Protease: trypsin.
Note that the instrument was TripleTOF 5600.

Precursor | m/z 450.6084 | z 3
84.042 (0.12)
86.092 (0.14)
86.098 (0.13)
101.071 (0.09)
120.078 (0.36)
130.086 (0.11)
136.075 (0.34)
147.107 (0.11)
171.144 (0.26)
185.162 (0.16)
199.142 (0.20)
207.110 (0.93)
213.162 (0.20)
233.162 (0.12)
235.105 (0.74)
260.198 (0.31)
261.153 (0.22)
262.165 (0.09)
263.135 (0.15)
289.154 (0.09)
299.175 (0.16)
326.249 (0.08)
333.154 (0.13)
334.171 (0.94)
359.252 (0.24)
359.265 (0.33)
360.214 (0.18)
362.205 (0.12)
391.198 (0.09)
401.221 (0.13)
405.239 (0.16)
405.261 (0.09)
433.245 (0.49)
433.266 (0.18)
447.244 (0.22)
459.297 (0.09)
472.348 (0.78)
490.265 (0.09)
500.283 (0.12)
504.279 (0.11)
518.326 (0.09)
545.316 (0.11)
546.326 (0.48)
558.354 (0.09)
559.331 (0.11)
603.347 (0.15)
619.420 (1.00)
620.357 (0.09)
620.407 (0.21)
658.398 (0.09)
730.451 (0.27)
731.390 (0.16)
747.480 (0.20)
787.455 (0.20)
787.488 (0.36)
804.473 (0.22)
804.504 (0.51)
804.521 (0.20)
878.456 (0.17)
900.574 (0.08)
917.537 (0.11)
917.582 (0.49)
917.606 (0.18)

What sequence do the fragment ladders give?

The neutral mass is 1348.803 Da for the 3+ precursor at m/z 450.6084.

Series: y; read from: C-terminus; start: water plus a proton (19.018):
y2 260.198: +241.180 = a gap that could be K + L/I
y3 359.265: +99.067 = V
y4 472.348: +113.083 = L/I
y5 619.420: +147.072 = F
y6 747.480: +128.060 = Q
y7 804.504: +57.024 = G
y8 917.582: +113.078 = L/I
Gap between the last y ion and the whole peptide (MH+): 432.23 = a gap (residues unknown)

b series | from N-terminus | start H+ (1.007):
b2 235.105: +234.098 = a gap that could be A + Y, or F + S, or H + P
b3 334.171: +99.066 = V
b4 433.245: +99.074 = V
b5 546.326: +113.081 = L/I
b6 603.347: +57.021 = G

These steps get as far as <234.098>VVLGQFLV<241.180>, leaving the gaps open. Leu and Ile weigh the same, so both are written L.

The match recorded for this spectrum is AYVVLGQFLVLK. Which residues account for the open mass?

The gap of 234.098 is AY, calculated 234.100.
The gap of 241.180 is LK, calculated 241.179.
The peptide's calculated mass is 1348.812 Da.

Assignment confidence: 99%
Interpreted peaks: immonium L/I 86.098, immonium Q 101.071, immonium F 120.078, y1-NH3 130.086, immonium Y 136.075, int. VV 199.142, a2 207.110, b2 235.105, y2 260.198, int. GQF 333.154, b3 334.171, y3 359.265, int. YVV 362.205, b4 433.245, y8 2+ 459.297, y4 472.348, b5 546.326, y10 2+ 558.354, b6 603.347, y5 619.420, y6-NH3 730.451, y6 747.480, y7 804.504, y8 917.582